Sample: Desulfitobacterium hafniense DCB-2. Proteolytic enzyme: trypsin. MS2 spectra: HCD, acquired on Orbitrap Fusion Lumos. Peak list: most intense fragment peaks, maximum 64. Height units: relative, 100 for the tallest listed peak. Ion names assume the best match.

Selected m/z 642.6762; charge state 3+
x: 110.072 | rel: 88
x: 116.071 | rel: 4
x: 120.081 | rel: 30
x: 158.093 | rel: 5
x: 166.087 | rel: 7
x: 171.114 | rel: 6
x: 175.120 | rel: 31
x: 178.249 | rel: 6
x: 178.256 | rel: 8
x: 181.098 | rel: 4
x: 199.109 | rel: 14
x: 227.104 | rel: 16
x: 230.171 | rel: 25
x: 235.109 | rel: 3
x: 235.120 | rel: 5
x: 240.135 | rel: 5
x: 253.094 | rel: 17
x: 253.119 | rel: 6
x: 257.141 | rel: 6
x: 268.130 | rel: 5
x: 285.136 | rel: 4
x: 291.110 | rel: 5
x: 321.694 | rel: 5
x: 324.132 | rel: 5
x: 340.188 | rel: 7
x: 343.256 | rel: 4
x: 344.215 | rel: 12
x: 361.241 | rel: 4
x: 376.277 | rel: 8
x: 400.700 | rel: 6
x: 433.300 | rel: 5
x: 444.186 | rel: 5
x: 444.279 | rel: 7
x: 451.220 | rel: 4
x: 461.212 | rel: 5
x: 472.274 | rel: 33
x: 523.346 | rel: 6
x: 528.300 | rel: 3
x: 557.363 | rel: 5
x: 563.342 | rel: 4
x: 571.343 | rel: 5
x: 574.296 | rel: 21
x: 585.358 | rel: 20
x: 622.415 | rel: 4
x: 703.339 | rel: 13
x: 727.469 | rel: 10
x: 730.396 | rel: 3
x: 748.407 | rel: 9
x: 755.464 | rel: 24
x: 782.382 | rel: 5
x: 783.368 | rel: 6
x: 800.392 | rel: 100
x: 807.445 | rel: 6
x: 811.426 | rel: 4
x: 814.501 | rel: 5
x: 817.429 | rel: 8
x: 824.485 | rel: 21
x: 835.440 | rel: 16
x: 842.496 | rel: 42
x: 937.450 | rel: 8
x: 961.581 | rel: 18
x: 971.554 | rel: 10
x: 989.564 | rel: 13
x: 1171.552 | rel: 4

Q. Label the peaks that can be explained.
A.
175.120 y1
461.212 y4
574.296 y5
703.339 y6
800.392 y7
400.700 y7++
937.450 y8
1171.552 y10
344.215 b1
472.274 b2
585.358 b3
755.464 b5
842.496 b6
989.564 b7
158.093 y1-NH3
444.186 y4-NH3
782.382 y7-H2O
783.368 y7-NH3
824.485 b6-H2O
971.554 b7-H2O
444.279 a2
557.363 a3
727.469 a5
814.501 a6
171.114 int IG
199.109 int PE-CO
227.104 int PE
235.109 int SF
235.120 int HP
257.141 int FH-CO
285.136 int FH
340.188 int PEL
110.072 immonium H
120.081 immonium F
230.171 intact tag

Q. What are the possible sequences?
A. (tmt)-NQIGLSFHPELNGDR
Assignment confidence: confident